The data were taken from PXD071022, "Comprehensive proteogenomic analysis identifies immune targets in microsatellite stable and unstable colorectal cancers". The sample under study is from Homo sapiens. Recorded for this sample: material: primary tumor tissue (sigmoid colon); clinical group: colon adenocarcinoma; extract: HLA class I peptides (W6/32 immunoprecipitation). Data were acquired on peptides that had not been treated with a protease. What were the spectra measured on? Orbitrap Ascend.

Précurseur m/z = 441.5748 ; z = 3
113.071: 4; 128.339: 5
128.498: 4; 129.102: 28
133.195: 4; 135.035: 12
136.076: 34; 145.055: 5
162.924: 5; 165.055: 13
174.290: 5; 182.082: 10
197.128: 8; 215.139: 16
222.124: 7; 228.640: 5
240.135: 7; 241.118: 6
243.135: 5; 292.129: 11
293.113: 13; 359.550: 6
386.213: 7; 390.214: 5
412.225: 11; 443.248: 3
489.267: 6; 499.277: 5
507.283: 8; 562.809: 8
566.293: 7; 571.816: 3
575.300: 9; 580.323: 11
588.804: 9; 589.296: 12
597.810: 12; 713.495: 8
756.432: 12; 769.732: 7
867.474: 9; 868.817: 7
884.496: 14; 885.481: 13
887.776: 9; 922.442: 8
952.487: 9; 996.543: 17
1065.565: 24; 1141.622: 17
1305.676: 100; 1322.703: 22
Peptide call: KELETRQKQY
Match probability: 99%
Modified residues: none
Precursor mass error: +2.7 ppm
Cleavages seen: 7 of 9
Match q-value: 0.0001
Protein: Polyunsaturated fatty acid 5-lipoxygenase (ALOX5, P09917)
Protein positions: 134-143
Species: Homo sapiens
Measured neutral mass: 1321.703 Da
Matched peaks: 136.076 is Imm-Y, 182.082 is y1, 240.135 is b2-H2O, 241.118 is b2-NH3, 292.129 is y2-H2O, 293.113 is y2-NH3, 386.213 is int TRQ, 412.225 is y6²⁺, 443.248 is b7²⁺, 562.809 is b9-NH3²⁺, 566.293 is y4, 588.804 is y9-H2O²⁺, 589.296 is y9-NH3²⁺, 597.810 is y9²⁺, 867.474 is b7-H2O, 885.481 is b7, 952.487 is y7, 996.543 is b8-NH3, 1065.565 is y8, 1141.622 is b9, 1322.703 is precursor